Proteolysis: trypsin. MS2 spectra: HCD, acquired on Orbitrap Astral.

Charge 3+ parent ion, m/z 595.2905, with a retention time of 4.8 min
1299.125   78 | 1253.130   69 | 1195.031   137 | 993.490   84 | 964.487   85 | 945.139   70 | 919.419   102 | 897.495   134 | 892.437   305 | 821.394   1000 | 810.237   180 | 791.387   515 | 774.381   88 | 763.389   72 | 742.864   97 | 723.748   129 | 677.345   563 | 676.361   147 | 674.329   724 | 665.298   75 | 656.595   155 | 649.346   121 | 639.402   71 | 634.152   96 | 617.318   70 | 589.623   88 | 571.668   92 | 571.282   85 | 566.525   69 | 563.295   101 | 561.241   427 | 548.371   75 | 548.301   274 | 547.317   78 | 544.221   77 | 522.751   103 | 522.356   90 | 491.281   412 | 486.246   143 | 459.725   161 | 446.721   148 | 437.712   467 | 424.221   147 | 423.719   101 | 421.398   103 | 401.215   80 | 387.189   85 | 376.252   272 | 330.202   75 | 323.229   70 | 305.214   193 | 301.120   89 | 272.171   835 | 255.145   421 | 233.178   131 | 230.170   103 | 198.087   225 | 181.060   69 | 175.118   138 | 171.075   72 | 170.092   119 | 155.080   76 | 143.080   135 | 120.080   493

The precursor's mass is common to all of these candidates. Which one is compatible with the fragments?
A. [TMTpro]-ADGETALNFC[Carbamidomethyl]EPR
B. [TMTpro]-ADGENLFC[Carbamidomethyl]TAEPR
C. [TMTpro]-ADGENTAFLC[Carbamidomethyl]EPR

Option C: [TMTpro]-ADGENTAFLC[Carbamidomethyl]EPR. Matches (b and y ions) = 8 for A, 9 for B and 14 for C.

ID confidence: 99%
Peak assignments:
ion	m/z
y1	175.118
y2	272.171
y3	401.215
y4	561.241
y5	674.329
y6	821.394
y7 2+	446.721
y8	993.490
b1	376.252
b2	491.281
b3	548.301
b4	677.345
b5	791.387
b6	892.437
y2-NH3	255.145
y4-NH3	544.221
y7-H2O 2+	437.712
a4	649.346
a5	763.389
p-NH3 3+	589.623
Imm-F	120.080
cleaved tag	305.214